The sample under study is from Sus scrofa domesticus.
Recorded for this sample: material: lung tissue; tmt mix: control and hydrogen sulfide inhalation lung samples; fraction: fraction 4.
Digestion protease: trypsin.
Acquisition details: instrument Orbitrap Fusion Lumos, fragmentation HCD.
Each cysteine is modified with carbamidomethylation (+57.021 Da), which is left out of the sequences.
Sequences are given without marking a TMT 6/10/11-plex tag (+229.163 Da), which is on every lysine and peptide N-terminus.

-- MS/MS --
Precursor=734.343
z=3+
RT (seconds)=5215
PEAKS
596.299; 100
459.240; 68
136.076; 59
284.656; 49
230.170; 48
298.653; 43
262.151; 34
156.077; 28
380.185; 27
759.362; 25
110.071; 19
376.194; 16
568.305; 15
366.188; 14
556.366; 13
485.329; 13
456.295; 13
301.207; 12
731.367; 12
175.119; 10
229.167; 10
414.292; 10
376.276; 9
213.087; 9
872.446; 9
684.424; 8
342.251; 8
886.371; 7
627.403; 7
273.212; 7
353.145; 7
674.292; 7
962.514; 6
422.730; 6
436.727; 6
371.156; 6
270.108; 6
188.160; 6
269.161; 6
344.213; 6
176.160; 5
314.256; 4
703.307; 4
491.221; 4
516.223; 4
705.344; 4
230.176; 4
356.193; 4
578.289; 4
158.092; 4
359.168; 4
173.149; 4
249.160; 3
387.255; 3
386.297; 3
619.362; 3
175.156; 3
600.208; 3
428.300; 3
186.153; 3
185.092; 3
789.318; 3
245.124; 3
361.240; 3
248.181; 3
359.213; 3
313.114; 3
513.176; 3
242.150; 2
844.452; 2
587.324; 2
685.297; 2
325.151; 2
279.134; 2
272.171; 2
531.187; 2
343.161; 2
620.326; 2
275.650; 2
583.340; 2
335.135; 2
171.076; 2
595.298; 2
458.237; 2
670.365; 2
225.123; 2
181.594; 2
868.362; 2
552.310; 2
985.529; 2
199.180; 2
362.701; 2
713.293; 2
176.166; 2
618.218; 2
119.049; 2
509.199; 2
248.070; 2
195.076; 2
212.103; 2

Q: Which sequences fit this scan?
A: NDHYIIQSDPDGTCSLH
How sure: confident, 99%
Next best: none

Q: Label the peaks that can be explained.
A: [(596.299, "b3"), (459.240, "b2"), (136.076, "Imm-Y"), (230.170, "cleaved tag"), (298.653, "b3^2"), (156.077, "y1"), (380.185, "b4^2"), (759.362, "b4"), (110.071, "Imm-H"), (568.305, "a3"), (731.367, "a4"), (213.087, "int DP"), (872.446, "b5"), (886.371, "y8"), (674.292, "y6"), (436.727, "b5^2"), (371.156, "int PDGT"), (270.108, "int PDG"), (269.161, "y2"), (344.213, "b1"), (516.223, "y4"), (356.193, "y3"), (578.289, "b3-H2O"), (185.092, "int DP-CO"), (789.318, "y7"), (242.150, "int IQ"), (844.452, "a5"), (531.187, "int PDGTC"), (868.362, "y8-H2O"), (985.529, "b6"), (618.218, "int PDGTCS"), (248.070, "int CS")]

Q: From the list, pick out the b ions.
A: b1, b2, b3, b4, b5 and b6.